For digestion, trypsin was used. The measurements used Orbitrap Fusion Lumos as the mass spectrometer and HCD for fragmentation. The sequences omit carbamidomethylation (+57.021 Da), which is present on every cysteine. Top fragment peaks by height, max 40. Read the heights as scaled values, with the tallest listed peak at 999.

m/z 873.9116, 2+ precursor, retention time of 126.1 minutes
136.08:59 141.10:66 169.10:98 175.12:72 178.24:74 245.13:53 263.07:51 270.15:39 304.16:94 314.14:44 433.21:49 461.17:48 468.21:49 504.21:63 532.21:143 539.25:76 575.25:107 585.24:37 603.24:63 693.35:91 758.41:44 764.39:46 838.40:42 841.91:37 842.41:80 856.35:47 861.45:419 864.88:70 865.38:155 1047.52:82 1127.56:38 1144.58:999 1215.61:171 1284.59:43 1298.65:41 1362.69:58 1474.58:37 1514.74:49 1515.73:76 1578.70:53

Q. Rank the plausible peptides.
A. APTDM[Oxidation]APWPAFIEER
Confidence: 0.99
Alternative assignments: n/a

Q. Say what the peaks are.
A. 1144.58: y9, 861.45: y7, 1215.61: y10, 532.21: b5, 575.25: a6, 169.10: b2, 304.16: y2, 693.35: y5, 1047.52: y8, 1515.73: y13-CH4SO iso1, 539.25: b6-CH4SO, 175.12: y1, 141.10: a2, 504.21: a5, 603.24: b6, 263.07: internal DM[Oxidation], 468.21: b5-CH4SO, 1514.74: y13-CH4SO, 433.21: y3, 461.17: internal PTDM[Oxidation], 764.39: y6, 314.14: internal PTD, 838.40: y14^2+, 1298.65: y11-CH4SO, 270.15: b3, 1127.56: y9-NH3, 841.91: parent-CH4SO^2+, 585.24: b6-H2O

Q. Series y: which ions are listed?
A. y1, y2, y3, y5, y6, y7, y8, y9, y10 and y14.

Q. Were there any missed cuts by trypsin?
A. It has none.

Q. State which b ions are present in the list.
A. b2, b3, b5 and b6.

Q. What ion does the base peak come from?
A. The signal at m/z 1144.58 is annotated y9: the last 9 residues (PWPAFIEER), charge 1+.